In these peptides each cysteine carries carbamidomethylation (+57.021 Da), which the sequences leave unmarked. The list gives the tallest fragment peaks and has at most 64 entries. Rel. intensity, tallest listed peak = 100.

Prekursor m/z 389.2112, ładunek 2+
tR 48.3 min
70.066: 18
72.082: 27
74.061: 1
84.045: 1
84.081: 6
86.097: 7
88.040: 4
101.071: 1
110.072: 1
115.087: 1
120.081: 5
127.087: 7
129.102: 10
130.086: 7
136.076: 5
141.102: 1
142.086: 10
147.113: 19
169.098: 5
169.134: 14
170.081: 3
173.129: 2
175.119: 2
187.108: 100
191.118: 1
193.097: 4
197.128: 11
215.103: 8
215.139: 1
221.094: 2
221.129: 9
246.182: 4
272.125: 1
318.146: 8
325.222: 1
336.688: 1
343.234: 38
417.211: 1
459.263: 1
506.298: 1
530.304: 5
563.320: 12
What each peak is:
- y1 +K, 147.113
- y2 +V, 246.182
- y3 +P, 343.234
- y4 +Y, 506.298
- y5 +G, 563.320
- b2 +DV, 215.103
- b3 +G, 272.125
- y1-H2O, 129.102
- y1-NH3, 130.086
- y3-H2O, 325.222
- a1, 88.040
- a2, 187.108
- int. PV-CO, 169.134
- int. GY-CO, 193.097
- int. PV, 197.128
- int. GY, 221.094
- int. GYP, 318.146
- int. VGYP, 417.211
- imm(P), 70.066
- imm(V), 72.082
- imm(K-NH3), 84.081
- imm(Y), 136.076
Likeliest peptide: DVGYPVK (confidence 99%)
Molecular formula: C36H56N8O11
Precursor error: +1.3 ppm
Backbone bonds with an ion: 5 of 6
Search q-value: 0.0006

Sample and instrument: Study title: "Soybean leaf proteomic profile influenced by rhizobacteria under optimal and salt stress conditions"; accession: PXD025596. The sample was obtained from Glycine max. Conditions of this sample: material: leaf; setting: growth chamber, vermiculite; time: 28 days after planting. Digest: trypsin. Measurements were performed with Q Exactive HF as the instrument.